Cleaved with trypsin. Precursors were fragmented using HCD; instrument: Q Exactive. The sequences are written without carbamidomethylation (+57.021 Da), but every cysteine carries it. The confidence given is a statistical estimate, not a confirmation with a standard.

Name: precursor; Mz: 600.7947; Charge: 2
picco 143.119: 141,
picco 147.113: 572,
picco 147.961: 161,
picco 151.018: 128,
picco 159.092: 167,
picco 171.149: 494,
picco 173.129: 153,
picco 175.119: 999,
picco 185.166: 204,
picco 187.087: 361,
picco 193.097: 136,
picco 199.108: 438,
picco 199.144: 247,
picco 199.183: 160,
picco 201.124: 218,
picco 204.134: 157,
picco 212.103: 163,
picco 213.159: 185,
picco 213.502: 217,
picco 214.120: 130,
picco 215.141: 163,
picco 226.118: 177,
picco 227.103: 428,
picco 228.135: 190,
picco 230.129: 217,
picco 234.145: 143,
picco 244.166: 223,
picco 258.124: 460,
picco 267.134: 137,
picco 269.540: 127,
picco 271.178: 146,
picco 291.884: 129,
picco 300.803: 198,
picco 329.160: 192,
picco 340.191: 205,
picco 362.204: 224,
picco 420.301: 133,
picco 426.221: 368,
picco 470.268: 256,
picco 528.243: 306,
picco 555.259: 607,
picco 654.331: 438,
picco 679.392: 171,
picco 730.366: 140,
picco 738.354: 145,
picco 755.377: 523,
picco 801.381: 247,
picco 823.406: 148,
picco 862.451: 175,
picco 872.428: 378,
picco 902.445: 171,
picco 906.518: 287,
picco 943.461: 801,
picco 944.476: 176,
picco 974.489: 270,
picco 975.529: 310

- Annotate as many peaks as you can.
  y1 at 175.119 | y4 at 470.268 | y6 at 730.366 | y7 at 801.381 | y8 at 872.428 | y9 at 943.461 | b2 at 258.124 | b3 at 329.160 | a2 at 230.129 | internal-AAA at 214.120 | immonium W at 159.092

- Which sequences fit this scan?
  AWAAAMEPTPR
Reliability: almost certain, 99%
Could also be: nothing close

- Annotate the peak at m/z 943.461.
  At m/z 943.461 the ion is y9, which denotes the last 9 residues (AAAMEPTPR), charge 1+.